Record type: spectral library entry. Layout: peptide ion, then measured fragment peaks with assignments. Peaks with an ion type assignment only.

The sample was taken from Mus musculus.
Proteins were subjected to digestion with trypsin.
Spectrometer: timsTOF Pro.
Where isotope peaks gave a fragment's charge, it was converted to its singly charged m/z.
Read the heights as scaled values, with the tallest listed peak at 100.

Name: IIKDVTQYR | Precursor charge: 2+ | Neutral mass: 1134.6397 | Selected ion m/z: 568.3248
455.239,9% = y7^2
466.241,8% = y3
470.292,8% = b4
503.280,4% = y8-NH3^2
666.354,49% = y5
763.377,3% = y6-H2O
781.383,100% = y6
891.452,2% = y7-H2O
892.445,3% = y7-NH3
909.477,68% = y7
1022.564,16% = y8
Certainty: 0.98

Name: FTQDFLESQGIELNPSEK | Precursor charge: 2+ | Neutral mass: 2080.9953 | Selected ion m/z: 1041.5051
460.236,17% = y4
492.202,5% = b4
574.283,13% = y5
639.274,12% = b5
722.365,3% = y13^2
735.340,8% = b6-NH3
752.356,9% = b6
816.409,4% = y7
881.403,7% = b7
929.503,5% = y8
986.522,9% = y9
1114.580,3% = y10
1153.510,3% = b10
1201.604,10% = y11
2081.999,100% = parent
Certainty: 0.99